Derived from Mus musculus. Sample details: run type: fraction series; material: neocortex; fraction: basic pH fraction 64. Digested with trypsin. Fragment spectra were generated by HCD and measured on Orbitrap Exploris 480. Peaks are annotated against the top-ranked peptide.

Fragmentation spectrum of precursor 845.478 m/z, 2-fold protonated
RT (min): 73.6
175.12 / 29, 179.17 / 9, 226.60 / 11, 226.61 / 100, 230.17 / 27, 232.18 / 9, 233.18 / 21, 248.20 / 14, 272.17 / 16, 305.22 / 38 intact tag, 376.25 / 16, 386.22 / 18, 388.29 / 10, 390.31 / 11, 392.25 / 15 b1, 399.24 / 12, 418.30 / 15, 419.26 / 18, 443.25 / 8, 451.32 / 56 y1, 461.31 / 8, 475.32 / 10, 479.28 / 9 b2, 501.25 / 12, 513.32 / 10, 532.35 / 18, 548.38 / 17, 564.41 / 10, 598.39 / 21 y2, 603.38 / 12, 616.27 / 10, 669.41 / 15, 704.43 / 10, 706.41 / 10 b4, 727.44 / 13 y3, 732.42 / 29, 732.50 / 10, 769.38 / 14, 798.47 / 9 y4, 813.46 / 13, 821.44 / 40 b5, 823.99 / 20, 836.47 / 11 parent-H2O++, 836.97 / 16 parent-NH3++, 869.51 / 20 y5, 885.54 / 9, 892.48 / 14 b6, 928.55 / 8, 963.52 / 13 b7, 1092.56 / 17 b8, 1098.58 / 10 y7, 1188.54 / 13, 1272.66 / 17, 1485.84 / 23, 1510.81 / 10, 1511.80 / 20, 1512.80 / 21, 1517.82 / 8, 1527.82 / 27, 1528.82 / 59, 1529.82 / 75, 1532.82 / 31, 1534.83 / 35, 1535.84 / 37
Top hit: (+304.21)-SSINDAAEFK(+304.21) (99%)
Modified residues: a TMTpro tag on the N-terminus and a TMTpro tag on K10
Calculated mass: 1688.9230 Da
Cleavages seen: 9 of 9
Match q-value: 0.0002
From protein: Unconventional myosin-Id (Myo1d, Q5SYD0)
Species: Mus musculus